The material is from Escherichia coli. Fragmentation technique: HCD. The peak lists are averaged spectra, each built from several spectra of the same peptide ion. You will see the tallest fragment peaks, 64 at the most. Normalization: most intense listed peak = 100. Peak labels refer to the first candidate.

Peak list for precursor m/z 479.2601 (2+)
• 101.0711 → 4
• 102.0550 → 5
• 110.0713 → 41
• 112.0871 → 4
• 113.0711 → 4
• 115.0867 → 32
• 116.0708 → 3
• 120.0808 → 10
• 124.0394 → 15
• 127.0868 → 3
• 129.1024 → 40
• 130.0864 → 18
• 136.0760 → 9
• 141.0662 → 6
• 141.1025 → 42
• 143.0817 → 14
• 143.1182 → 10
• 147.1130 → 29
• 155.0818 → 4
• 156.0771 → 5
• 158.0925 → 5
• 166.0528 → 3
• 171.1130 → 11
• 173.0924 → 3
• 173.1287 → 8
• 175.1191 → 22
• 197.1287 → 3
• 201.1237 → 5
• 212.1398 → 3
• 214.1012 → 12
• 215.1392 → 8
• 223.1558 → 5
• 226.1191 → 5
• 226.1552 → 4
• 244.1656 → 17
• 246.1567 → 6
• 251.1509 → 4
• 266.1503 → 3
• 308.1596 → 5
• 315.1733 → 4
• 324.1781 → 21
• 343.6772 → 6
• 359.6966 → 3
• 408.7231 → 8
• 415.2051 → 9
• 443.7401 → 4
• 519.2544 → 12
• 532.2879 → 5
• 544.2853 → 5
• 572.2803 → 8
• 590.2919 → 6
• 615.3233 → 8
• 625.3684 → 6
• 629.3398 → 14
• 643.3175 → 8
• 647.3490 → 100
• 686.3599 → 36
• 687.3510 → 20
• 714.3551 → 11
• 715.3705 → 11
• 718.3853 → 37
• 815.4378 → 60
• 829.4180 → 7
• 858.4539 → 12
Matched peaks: 266.15 -> y2 +PK-[Cation:Na], 647.35 -> y7, 324.18 -> y7++, 718.39 -> y8 +A, 359.70 -> y8++, 815.44 -> y9 +P, 443.74 -> y10++ +A, 143.08 -> b2 +AA, 532.29 -> b7-H2O, 115.09 -> a2, 212.14 -> a3
Candidates:
- AAPAPAAAAPK plus a sodium ion in place of a proton (+21.982 Da), site not determined [secure]